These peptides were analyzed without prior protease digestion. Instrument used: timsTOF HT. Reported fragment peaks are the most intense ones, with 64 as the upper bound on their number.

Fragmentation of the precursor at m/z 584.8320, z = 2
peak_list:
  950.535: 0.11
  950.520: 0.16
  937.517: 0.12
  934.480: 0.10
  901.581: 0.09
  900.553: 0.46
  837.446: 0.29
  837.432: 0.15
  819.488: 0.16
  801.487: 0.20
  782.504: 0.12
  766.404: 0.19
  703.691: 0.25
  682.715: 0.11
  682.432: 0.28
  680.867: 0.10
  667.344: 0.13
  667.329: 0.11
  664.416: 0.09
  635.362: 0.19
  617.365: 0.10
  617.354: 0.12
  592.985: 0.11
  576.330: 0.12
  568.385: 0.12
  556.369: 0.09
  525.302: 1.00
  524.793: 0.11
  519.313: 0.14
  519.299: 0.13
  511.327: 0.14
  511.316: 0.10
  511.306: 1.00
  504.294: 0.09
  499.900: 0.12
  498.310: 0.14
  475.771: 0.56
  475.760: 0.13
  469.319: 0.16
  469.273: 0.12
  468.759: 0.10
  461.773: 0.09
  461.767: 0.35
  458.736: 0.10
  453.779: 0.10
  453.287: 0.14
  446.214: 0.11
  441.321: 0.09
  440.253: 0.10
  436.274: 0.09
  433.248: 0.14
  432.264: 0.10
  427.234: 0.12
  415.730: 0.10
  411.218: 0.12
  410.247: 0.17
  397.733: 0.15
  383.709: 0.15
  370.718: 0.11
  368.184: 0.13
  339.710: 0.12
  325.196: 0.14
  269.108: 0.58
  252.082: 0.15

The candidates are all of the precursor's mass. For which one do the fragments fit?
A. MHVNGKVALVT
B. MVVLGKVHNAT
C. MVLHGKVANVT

A, sequence MHVNGKVALVT. Number of matched b and y ions: 11 for A, 2 for B and 4 for C.

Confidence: secure
Interpreted peaks: y8 at 801.487 | y9 at 900.553 | y10²⁺ at 519.313 | b2 at 269.108 | b3 at 368.184 | b6 at 667.329 | b7 at 766.404 | b7²⁺ at 383.709 | b8 at 837.446 | b9 at 950.520 | b9²⁺ at 475.771 | b10²⁺ at 525.302 | parent-NH3²⁺ at 576.330